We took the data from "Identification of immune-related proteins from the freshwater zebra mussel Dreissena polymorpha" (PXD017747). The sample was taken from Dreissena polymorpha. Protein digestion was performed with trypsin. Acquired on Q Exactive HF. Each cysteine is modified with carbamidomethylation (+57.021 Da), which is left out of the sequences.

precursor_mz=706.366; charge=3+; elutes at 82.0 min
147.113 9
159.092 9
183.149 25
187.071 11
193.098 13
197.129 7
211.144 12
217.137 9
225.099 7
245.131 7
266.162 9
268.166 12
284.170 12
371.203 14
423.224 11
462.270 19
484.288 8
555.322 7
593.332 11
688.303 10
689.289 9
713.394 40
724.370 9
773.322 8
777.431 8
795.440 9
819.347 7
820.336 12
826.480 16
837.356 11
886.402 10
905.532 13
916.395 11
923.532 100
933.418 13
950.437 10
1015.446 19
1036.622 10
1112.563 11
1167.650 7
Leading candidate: [+43.0058]-KGDFNTMLMLPLGTALSHK
Match confidence: 85%
Runners-up: none of these (15%)
PTMs: carbamylation on the N-terminus
Taxon: Dreissena polymorpha
Neutral mass: 2116.076 Da
Order not shown by the fragments: K1-M7, G13-T14
Annotation:
- 147.11: y1
- 183.15: internal-LP-CO
- 211.14: internal-LP
- 217.14: internal-ML-CO
- 225.10: internal-SH
- 245.13: internal-ML
- 266.16: y2-H2O
- 268.17: internal-PLG
- 284.17: y2
- 371.20: y3
- 462.27: y9(2+)
- 484.29: y4
- 555.32: y5
- 688.30: b6-H2O
- 689.29: b6-NH3
- 713.39: y7
- 819.35: b7-H2O
- 820.34: b7-NH3
- 826.48: y8
- 837.36: b7
- 923.53: y9
- 933.42: b8-NH3
- 950.44: b8
- 1036.62: y10
- 1167.65: y11